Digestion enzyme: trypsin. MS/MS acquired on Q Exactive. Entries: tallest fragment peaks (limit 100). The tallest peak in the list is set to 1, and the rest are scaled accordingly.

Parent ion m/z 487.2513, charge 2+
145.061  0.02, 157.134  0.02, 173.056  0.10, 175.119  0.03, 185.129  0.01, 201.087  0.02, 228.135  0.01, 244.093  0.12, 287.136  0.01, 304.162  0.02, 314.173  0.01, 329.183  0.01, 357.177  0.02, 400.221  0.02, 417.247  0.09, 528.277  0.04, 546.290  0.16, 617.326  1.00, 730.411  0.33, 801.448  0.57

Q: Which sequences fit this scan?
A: (carb)-EAIAELER
P(correct): 0.90
Competing matches: none

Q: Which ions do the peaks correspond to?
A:
145.061: a1+
157.134: int. AI-CO
173.056: b1+
175.119: y1+
185.129: int. AI
201.087: int. AE
244.093: b2+
287.136: y2-NH3+
304.162: y2+
314.173: int. IAE
329.183: a3+
357.177: b3+
400.221: y3-NH3+
417.247: y3+
528.277: y4-H2O+
546.290: y4+
617.326: y5+
730.411: y6+
801.448: y7+

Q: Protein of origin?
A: Plectin (PLEC, Q15149), residues 2587 to 2594.

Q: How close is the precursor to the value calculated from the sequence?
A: The deviation from the calculated m/z of 487.2511 is +0.4 ppm.

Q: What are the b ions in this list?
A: b1, b2 and b3.

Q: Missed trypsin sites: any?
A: Count: 0.